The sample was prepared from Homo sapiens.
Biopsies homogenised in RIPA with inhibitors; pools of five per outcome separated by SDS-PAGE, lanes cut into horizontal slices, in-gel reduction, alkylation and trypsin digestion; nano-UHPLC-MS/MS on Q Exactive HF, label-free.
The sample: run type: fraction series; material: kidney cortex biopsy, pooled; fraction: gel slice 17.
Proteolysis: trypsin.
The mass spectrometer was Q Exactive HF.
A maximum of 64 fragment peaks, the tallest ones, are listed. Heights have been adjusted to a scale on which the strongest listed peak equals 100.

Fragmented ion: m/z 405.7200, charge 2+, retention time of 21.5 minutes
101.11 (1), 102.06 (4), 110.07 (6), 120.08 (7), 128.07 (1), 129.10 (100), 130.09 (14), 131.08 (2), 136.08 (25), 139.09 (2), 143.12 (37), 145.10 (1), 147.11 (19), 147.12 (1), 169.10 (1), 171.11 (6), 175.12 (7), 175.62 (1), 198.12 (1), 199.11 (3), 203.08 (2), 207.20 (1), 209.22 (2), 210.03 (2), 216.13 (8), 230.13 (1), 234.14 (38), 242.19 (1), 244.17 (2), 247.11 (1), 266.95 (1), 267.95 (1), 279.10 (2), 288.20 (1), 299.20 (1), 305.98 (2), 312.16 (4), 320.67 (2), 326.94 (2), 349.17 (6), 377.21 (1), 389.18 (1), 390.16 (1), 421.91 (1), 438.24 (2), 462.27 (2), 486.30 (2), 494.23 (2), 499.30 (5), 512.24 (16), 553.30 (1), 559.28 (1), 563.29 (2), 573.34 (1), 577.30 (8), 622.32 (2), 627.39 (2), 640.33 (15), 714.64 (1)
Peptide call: GLKYDSK 99%
Formula: C36H59N9O12
Calculated mass: 809.4283 Da
Bond coverage: 6 of 6
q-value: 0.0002
Protein match: Protein C3orf33 (C3orf33, Q6P1S2)
Organism: Homo sapiens
Order not shown by the fragments: none
Ion assignments:
y1	147.11
y2	234.14
y3	349.17
y4	512.24
y5	640.33
y5++	320.67
y6++	377.21
b2	171.11
b3	299.20
b4	462.27
b5	577.30
y1-H2O	129.10
y1-NH3	130.09
y2-H2O	216.13
y4-H2O	494.23
y5-H2O	622.32
y5-NH3++	312.16
a2	143.12
int(LK)	242.19
int(YD)	279.10
K immonium	101.11
Y immonium	136.08